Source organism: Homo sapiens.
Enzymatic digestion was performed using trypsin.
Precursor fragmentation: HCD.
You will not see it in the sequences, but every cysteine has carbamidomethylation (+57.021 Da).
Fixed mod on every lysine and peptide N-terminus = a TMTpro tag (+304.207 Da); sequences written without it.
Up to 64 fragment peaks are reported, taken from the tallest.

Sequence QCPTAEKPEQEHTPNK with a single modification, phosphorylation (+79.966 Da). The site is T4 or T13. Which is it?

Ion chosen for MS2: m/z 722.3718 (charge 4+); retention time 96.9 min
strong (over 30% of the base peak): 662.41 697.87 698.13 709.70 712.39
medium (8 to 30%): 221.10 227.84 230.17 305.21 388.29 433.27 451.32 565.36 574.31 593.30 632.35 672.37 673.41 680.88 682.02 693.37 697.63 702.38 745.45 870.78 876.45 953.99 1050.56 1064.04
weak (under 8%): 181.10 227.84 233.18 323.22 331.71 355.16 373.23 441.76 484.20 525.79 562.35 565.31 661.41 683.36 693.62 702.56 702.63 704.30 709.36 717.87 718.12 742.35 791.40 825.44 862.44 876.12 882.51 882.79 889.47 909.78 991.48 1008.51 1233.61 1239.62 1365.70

It is T13, and not T4, that fits b_12^3+ at 682.02, b_7^2+ at 712.39 and b_11^2+ at 953.99. The site is T13: QCPTAEKPEQEHT(+79.97)PNK.

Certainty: 99%
Peaks accounted for: 305.21: intact tag, 331.71: y_3^2+, 355.16: int. PEQ, 373.23: y_4-H3PO4^2+, 433.27: b_1, 441.76: y_5-H3PO4^2+, 451.32: y_1, 484.20: int. PEQE, 562.35: int. EK, 565.31: a_2, 565.36: y_2, 593.30: b_2, 662.41: y_3, 682.02: b_12^3+, 683.36: y_9-H3PO4^2+, 697.87: precursor-H3PO4^4+, 698.13: precursor-H3PO4^4+ isotope, 712.39: b_7^2+, 717.87: precursor-H2O^4+, 718.12: precursor-NH3^4+, 742.35: b_13^3+, 745.45: y_4-H3PO4, 791.40: b_4, 825.44: b_9^2+, 862.44: b_5, 882.51: y_5-H3PO4, 889.47: b_10^2+, 953.99: b_11^2+, 991.48: b_6, 1064.04: b_13-H3PO4^2+, 1365.70: y_9-H3PO4